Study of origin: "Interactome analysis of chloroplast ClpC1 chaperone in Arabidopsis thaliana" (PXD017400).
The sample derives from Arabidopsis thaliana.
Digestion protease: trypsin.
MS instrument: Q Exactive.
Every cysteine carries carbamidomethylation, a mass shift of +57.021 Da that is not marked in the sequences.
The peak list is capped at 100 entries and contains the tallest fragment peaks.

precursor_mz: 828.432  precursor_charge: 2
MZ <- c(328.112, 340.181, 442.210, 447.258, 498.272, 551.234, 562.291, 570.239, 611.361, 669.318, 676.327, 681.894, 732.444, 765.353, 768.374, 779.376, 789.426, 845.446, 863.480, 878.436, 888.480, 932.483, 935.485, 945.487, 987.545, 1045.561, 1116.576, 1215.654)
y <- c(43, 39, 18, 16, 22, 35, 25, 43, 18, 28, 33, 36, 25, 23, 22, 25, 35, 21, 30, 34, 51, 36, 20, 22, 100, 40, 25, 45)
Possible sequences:
1) [Formyl]-DSPLEVVVLNDSGGVK (fairly high)
2) DS[Formyl]PLEVVVLNDSGGVK (very low)
Too few site-determining ions to place the modification firmly.
Formula: C71H118N18O27
Explained intensity: 45%
Measured neutral mass: 1654.849 Da
Stretches of unproven order: D1-P3, V8-L9, S12-K16
Fragment matches (best match): 328.112 [b3], 447.258 [y5], 562.291 [y6], 570.239 [b5], 669.318 [b6], 676.327 [y7], 768.374 [b7], 888.480 [y9], 987.545 [y10], 1215.654 [y12]